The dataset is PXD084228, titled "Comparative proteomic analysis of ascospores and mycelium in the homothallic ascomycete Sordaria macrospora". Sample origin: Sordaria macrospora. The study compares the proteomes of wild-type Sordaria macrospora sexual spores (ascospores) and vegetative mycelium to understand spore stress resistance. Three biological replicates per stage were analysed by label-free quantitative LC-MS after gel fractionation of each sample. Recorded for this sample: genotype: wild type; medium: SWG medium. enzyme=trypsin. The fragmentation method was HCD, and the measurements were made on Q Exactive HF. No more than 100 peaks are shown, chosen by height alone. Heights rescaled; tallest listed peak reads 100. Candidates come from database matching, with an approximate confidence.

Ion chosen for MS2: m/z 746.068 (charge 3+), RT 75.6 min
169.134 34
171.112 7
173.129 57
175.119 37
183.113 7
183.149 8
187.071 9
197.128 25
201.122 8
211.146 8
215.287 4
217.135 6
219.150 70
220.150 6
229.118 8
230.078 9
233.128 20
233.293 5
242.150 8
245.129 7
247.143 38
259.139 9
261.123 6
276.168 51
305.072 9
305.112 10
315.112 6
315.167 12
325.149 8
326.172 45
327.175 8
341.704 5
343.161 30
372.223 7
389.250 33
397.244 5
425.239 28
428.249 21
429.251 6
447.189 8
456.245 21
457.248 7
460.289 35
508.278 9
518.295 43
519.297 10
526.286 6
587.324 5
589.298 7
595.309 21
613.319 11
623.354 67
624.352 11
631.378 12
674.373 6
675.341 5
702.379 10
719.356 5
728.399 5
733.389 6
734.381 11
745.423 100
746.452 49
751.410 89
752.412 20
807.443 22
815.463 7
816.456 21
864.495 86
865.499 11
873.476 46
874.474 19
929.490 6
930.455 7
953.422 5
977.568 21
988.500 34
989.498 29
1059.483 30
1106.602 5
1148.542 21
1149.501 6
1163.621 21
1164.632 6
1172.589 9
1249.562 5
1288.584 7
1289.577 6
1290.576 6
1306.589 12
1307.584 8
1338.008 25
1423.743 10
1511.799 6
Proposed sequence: TVPVEVTSPYGEIIQYAITR
Match confidence: 0.99
Modifications: none
Elemental formula: C102H162N24O32
Theoretical neutral mass: 2235.1787 Da
Intensity explained: 44%
Cleavages seen: 14 of 19
Protein: Importin N-terminal domain-containing protein (SMACR_04697, A0A8S8ZN91)
Residues: 466-485
Species: Sordaria macrospora
Precursor neutral mass: 2235.182 Da
Order not fixed by the main ion series: T1-V2, P3-V4, V6-S8, P9-Y10
Fragment annotation:
y1	175.119
y2	276.168
y3	389.250
y4	460.289
y5	623.354
y6	751.410
y7	864.495
y8	977.568
y9	1106.602
y10	1163.621
y12	1423.743
b2	201.122
b4	397.244
b5	526.286
y2-NH3	259.139
y3-NH3	372.223
y6-H2O	733.389
y6-NH3	734.381
b2-H2O	183.113
b5-H2O	508.278
a2	173.129
internal PVE	326.172
internal VPVE	425.239
internal PYGE	447.189
internal IIQY	518.295
internal PVEVTS	613.319
internal PVE iso1	327.175
internal IIQY iso1	519.297
y5 iso1	624.352
y6 iso1	752.412
y7 iso1	865.499
y10 iso1	1164.632